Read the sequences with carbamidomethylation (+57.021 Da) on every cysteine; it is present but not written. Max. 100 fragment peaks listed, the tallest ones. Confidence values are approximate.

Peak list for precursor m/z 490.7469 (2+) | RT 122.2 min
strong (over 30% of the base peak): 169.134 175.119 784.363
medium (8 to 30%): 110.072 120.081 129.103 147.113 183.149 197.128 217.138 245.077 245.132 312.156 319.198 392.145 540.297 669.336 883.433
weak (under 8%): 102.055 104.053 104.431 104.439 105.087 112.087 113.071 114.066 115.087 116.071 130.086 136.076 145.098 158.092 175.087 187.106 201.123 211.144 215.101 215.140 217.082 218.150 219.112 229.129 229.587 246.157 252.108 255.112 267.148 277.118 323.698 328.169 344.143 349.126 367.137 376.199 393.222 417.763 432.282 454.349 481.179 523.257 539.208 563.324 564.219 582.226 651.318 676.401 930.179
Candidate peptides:
- PVDEFFAR, 99%
Elemental formula: C46H65N11O13
Monoisotopic mass: 979.4763 Da
Error: +3.0 ppm
Explained intensity: 64%
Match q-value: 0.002
Source protein: Small ribosomal subunit protein uS9 (rpsI, Q7WFC4)
Protein positions: 34-41
Fragment assignments: 169.134 a2 | 784.363 y6 | 175.119 y1 | 883.433 y7 | 120.081 immonium F | 669.336 y5 | 197.128 b2 | 540.297 y4 | 245.077 internal DE | 312.156 b3 | 392.145 internal DEF | 158.092 y1-17 | 229.129 y2-17 | 376.199 y3-17 | 246.157 y2 | 393.222 y3 | 344.143 internal VDE | 112.087 immonium R-17 | 219.112 internal FA | 187.106 internal VD-28 | 102.055 immonium E | 217.082 internal DE-28 | 215.101 internal VD | 277.118 internal EF

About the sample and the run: Sample from Bordetella bronchiseptica. The study examines how Bordetella species cope with copper excess. Bacteria grown in Stainer-Scholte medium with or without 2 mM CuSO4 were analysed by shotgun proteomics of soluble and insoluble fractions to find copper-induced proteins. Sample conditions: material: cells; medium: Stainer-Scholte medium. Protein cleavage by trypsin. Instrument of acquisition: Q Exactive.